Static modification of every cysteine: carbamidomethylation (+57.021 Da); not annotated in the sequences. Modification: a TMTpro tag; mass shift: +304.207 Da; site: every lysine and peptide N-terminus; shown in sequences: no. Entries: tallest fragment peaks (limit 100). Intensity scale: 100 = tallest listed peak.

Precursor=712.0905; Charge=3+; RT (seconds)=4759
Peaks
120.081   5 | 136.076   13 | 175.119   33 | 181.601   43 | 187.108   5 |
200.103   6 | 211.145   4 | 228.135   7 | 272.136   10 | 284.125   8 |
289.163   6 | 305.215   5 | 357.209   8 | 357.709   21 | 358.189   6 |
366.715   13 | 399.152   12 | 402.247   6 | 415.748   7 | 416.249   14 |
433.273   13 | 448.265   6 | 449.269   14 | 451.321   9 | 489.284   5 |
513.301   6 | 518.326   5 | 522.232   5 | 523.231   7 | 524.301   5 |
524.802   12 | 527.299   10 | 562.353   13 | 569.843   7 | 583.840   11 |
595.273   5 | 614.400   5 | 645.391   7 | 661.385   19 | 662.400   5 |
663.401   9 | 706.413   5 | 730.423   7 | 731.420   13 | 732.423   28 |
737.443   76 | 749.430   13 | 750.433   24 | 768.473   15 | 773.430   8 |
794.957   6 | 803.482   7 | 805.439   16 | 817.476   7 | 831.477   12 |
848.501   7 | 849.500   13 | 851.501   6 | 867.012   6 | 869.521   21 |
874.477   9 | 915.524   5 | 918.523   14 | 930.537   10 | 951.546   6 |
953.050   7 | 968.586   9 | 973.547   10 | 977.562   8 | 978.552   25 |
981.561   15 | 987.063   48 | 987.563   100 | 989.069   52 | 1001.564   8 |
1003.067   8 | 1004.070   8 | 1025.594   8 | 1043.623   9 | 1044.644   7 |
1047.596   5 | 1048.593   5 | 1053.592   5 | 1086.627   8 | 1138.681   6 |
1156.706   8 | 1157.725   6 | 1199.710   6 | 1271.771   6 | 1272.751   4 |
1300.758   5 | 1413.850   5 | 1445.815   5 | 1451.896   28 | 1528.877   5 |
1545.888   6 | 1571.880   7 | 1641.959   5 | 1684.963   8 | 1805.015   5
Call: not identified

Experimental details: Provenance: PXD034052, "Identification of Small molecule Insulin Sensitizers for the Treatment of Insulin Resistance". The sample analysed here came from Mus musculus. The digestion used trypsin. Fragment spectra were generated by HCD and measured on Orbitrap Eclipse.